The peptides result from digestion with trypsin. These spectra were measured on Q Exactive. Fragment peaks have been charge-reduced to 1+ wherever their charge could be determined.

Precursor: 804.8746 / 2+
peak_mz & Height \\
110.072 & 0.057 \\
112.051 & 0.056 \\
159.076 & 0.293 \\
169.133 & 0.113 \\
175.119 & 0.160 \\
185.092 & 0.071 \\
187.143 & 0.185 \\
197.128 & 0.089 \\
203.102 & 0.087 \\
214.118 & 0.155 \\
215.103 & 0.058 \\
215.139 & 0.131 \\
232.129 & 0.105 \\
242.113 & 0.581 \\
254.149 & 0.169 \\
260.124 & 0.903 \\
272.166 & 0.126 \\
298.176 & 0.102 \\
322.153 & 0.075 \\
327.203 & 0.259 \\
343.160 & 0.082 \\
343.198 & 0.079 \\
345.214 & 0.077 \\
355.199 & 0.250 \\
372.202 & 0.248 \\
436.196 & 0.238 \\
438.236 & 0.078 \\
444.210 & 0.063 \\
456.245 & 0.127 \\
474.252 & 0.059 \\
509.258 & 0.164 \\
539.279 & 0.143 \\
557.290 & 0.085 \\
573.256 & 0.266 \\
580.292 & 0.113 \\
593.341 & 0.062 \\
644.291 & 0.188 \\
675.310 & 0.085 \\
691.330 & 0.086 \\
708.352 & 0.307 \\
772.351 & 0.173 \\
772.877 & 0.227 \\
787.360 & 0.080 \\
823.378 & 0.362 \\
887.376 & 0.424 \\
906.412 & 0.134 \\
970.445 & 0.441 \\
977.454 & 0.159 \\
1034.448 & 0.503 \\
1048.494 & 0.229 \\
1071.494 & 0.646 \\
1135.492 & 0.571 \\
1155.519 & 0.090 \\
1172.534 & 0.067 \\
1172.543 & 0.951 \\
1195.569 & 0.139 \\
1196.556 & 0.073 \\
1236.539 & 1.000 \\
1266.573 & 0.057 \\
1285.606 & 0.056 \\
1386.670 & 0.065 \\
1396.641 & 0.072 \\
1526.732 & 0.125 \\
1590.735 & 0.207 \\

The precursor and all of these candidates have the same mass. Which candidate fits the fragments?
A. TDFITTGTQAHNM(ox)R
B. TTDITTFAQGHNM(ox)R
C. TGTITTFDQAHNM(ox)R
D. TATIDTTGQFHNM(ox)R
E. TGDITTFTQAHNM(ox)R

Choose C, TGTITTFDQAHNM(ox)R. Matching b and y ions: 6 for A, 6 for B, 14 for C, 5 for D and 7 for E.

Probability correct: 0.99
Peak annotations:
- 110.07: imm(H)
- 159.08: b2
- 175.12: y1
- 185.09: TT-H2O internal
- 187.14: TI-CO internal
- 197.13: TI-H2O internal
- 203.10: TT internal
- 215.14: TI internal
- 232.13: a3
- 242.11: b3-H2O
- 260.12: b3
- 322.15: y2
- 355.20: b4-H2O
- 436.20: y3
- 456.25: b5-H2O
- 474.25: b5
- 509.26: y4-CH4SO
- 557.29: b6-H2O
- 573.26: y4
- 580.29: y5-CH4SO
- 644.29: y5
- 675.31: y11²⁺
- 708.35: y6-CH4SO
- 772.35: y6
- 772.88: precursor-CH4SO²⁺
- 823.38: y7-CH4SO
- 887.38: y7
- 970.45: y8-CH4SO
- 1034.45: y8
- 1071.49: y9-CH4SO
- 1135.49: y9
- 1172.54: y10-CH4SO
- 1236.54: y10
- 1386.67: y12-CH4SO